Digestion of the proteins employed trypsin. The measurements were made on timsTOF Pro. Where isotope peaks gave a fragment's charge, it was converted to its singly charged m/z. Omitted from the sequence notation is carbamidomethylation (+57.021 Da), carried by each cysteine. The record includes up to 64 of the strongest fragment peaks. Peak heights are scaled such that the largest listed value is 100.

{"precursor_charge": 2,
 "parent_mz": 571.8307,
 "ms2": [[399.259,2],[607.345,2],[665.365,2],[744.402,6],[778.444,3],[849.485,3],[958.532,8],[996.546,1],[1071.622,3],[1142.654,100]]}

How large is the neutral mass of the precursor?
Neutral mass = 2 × (m/z − 1.00728) = 1141.647 Da.

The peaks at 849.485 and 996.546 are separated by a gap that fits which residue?
The difference is 147.061, which corresponds to phenylalanine (F), residue mass 147.068.

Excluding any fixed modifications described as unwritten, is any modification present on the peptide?
Yes, it has hydroxyisobutyrylation on K3.

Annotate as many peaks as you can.
- b3, 399.259
- y5, 607.345
- b5, 665.365
- y6, 744.402
- b6, 778.444
- b7, 849.485
- y7, 958.532
- b8, 996.546
- y8, 1071.622
- precursor, 1142.654

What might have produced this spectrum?
- ALK(hib)HELAFK | 0.90